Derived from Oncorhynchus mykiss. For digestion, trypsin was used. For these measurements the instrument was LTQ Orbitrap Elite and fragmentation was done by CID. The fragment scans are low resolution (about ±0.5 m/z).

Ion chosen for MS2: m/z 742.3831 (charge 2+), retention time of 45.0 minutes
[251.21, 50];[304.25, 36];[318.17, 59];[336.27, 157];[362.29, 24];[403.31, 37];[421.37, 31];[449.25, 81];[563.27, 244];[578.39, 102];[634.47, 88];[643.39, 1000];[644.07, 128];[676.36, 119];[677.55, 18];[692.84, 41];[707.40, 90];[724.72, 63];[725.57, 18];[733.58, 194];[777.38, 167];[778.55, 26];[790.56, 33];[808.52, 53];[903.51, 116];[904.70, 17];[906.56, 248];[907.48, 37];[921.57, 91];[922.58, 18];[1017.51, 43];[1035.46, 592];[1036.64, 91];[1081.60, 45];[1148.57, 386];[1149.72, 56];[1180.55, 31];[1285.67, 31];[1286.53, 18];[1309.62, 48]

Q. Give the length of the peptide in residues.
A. 12 amino acid residues.

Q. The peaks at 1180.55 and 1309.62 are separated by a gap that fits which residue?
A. The gap comes to 129.07. The residue that fits is glutamate (E), residue mass 129.04.

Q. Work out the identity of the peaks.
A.
ion	m/z
y2 +ER	304.25
y3 +V	403.31
y4 +C(cam)	563.27
y5 +I	676.36
y6 +T	777.38
y7 +E	906.56
y8 +E	1035.46
y9 +L	1148.57
y10 +H	1285.67
y10^2+	643.39
y11^2+ +V	692.84
b3 +VVH	336.27
b4 +L	449.25
b5 +E	578.39
b6 +E	707.40
b7 +T	808.52
b8 +I	921.57
b9 +C(cam)	1081.60
b10 +V	1180.55
b11 +E	1309.62
y8-18	1017.51
y10-18^2+	634.47
b3-18	318.17
b7-18	790.56
b8-18	903.51
a4	421.37
p-18^2+	733.58
y5 isotope	677.55
y6 isotope	778.55
b8-18 isotope	904.70
y7 isotope	907.48
b8 isotope	922.58
y8 isotope	1036.64
y9 isotope	1149.72
y10 isotope	1286.53

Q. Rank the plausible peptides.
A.
1. VVHLEETIC(cam)VER - 99%

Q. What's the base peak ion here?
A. m/z 643.39 is labelled y10^2+, which refers to the last 10 residues (HLEETICVER), charge 2+.

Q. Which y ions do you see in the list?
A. y2, y3, y4, y5, y6, y7, y8, y9, y10 and y11.

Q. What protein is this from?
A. Vitellogenin (vtg1, Q92093), residues 985 to 996 (shared; other genes: 42).

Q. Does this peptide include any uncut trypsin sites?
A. Count: 0.